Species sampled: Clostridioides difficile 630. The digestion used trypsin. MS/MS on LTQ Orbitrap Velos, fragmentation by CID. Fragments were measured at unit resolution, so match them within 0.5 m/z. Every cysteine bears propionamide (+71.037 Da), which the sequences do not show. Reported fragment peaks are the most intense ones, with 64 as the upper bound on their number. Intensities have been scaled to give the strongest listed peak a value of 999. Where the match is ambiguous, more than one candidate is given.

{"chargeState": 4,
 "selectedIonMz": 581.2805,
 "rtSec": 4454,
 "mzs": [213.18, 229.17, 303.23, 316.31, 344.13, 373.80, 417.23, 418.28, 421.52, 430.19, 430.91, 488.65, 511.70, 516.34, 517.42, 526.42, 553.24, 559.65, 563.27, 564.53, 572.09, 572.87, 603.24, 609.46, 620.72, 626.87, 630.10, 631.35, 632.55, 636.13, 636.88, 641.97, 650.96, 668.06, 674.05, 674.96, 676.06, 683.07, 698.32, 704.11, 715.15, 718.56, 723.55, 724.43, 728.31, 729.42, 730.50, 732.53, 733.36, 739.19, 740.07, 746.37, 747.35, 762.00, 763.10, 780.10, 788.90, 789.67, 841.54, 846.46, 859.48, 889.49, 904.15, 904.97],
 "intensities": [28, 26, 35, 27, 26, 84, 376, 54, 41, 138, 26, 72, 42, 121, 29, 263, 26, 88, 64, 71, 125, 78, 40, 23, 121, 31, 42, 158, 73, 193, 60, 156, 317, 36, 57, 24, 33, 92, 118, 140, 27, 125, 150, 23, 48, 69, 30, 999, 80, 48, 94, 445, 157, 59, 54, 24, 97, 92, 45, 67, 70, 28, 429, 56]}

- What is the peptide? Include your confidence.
  1. LVEDGGFGHTSSLYIDDVNQR (confidence 0.99)

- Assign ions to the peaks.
  213.18 [b2], 303.23 [y2], 373.80 [y6^2], 417.23 [y3], 418.28 [y3 13C], 430.19 [y7^2], 516.34 [y4], 517.42 [y4 13C], 631.35 [y5], 641.97 [b13-H2O^2], 650.96 [b13^2], 704.11 [y19^3], 723.55 [b14-H2O^2], 732.53 [b14^2], 746.37 [y6], 747.35 [y6 13C], 788.90 [b15^2], 841.54 [y7-H2O], 846.46 [b16^2], 859.48 [y7], 904.15 [b17^2]

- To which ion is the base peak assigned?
  m/z 732.53 is b14^2: the first 14 residues (LVEDGGFGHTSSLY), charge 2+.

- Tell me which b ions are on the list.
  b2, b13, b14, b15, b16 and b17.

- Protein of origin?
  Aldehyde-alcohol dehydrogenase (adhE1, Q184F6), residues 362 to 382.